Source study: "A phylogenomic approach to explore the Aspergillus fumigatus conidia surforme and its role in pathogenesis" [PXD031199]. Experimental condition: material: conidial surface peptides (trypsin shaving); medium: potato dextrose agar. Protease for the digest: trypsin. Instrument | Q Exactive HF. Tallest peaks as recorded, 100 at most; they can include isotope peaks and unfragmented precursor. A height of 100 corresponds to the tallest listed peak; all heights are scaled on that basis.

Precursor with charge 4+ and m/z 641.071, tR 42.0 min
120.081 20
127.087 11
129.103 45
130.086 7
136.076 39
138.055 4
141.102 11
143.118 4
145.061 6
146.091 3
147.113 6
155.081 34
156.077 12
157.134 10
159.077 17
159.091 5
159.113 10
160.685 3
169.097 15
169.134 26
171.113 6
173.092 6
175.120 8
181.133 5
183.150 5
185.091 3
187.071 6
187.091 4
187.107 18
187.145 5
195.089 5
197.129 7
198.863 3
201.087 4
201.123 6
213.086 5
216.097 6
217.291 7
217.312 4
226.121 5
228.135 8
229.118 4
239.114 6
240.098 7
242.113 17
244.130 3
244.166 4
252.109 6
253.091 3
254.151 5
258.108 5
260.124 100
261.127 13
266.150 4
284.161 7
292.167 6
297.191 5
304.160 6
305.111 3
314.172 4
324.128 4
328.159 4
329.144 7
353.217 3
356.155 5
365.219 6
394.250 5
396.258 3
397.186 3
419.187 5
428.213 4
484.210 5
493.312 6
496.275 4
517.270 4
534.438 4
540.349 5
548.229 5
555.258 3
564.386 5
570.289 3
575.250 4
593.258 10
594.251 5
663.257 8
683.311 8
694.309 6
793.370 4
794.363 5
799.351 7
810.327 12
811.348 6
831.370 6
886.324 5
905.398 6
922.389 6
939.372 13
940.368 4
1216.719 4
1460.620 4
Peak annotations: y3+ at 260.124, imm Y at 136.076, a2+ at 159.077, y3-H2O+ at 242.113, y3+ iso1 at 261.127, b5+ at 593.258, VDN internal at 329.144, b14++ at 799.351, b2+ at 187.071, PAPV internal at 365.219, y2-H2O+ at 145.061, b6+ at 694.309, b7+ at 831.370, KPA internal at 297.191, VPG internal at 254.151, VDV internal at 314.172, PAP internal at 266.150, b5-H2O+ at 575.250, b13+ at 1460.620, VKPA internal at 396.258
Peptide: DAYKDTHSVDVDNHIVKPAPVPGS
Conf.: 0.90
Alternative assignments: none in contention
PTMs: none; Molecular formula: C112H173N31O38; Specificity: one end was not made by the enzyme; Residues the ladder does not order: D1-A2, Y3-D5, S8-N13, I15-V21, P22-S24